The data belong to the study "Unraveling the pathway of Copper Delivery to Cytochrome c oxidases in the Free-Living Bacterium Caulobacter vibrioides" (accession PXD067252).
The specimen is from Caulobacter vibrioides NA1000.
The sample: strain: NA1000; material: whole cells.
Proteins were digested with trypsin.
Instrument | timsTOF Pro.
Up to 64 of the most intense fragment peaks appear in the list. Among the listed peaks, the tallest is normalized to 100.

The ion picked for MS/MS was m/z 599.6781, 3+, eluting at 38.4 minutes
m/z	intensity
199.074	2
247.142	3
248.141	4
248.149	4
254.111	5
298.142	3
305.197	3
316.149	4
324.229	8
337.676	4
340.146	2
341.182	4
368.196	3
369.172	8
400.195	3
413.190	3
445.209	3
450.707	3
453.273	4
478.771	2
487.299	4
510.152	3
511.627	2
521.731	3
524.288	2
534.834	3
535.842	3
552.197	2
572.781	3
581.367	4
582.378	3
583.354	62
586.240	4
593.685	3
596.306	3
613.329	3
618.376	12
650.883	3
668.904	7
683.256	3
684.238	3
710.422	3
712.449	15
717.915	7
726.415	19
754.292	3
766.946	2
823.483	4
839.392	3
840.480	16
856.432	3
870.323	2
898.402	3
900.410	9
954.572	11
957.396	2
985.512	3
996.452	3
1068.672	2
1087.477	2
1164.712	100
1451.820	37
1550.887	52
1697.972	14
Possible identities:
* VFVDTAPLLEKPLAQR (99%)
Modified residues: none; Molecular formula: C83H137N21O23; Theoretical neutral mass: 1796.0196 Da; Precursor error: -4.0 ppm; Share of listed intensity explained: 61%; Bond coverage: 9 of 15; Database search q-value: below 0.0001; Protein: Epoxyqueuosine reductase (queG, A0A0H3CD15); Residues: 142-157; Neutral mass: 1796.012 Da
Ion assignments: 1164.712 = y10, 1550.887 = y14, 1451.820 = y13, 726.415 = y13++, 840.480 = y15-H2O++, 712.449 = y6, 1697.972 = y15, 618.376 = y11++, 954.572 = y8, 324.229 = internal-PLL, 668.904 = y12++, 316.149 = internal-VDT, 487.299 = y4, 823.483 = y7-H2O, 581.367 = internal-PLLEK, 453.273 = internal-PLLE, 247.142 = b2, 298.142 = internal-VDT-H2O, 593.685 = parent-H2O+++, 766.946 = y14-H2O++